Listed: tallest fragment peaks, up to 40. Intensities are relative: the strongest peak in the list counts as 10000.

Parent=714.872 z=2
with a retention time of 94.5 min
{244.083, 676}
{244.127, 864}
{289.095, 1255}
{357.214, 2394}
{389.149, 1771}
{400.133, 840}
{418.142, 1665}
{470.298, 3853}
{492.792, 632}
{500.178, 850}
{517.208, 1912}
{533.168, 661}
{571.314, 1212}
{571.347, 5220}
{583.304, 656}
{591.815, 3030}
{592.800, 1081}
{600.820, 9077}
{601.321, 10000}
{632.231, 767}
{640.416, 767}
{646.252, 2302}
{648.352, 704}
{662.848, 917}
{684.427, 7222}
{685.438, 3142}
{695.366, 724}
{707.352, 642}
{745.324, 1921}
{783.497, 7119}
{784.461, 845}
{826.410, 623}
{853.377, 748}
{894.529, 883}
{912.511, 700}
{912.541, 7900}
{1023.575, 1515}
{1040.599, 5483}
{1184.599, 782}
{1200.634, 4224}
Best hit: DIC[Carbamidomethyl]QEVLTLLD[Dehydrated]K [strong, 90%]
Modifications: carbamidomethylation on C3 and dehydration on D11
Molecular formula: C62H105N15O21S
Calculated mass: 1427.7330 Da
Bonds covered: 9 of 11
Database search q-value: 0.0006
Neutral mass: 1427.729 Da
What each peak is: 244.127 -> y2, 357.214 -> y3, 470.298 -> y4, 571.347 -> y5, 684.427 -> y6, 783.497 -> y7, 912.541 -> y8, 1040.599 -> y9, 1200.634 -> y10, 600.820 -> y10++, 389.149 -> b3, 517.208 -> b4, 646.252 -> b5, 745.324 -> b6, 894.529 -> y8-H2O, 1023.575 -> y9-NH3, 591.815 -> y10-H2O++, 648.352 -> y11-H2O++, 500.178 -> b4-NH3, 289.095 -> internal C[Carbamidomethyl]Q, 418.142 -> internal C[Carbamidomethyl]QE, 601.321 -> y10++ isotope

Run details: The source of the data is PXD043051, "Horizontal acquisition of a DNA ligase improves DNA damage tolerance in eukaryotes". The analysed material came from Adineta vaga. Sample details: material: whole animal soluble protein extract. Proteolytic enzyme: trypsin. Data were collected on timsTOF Pro.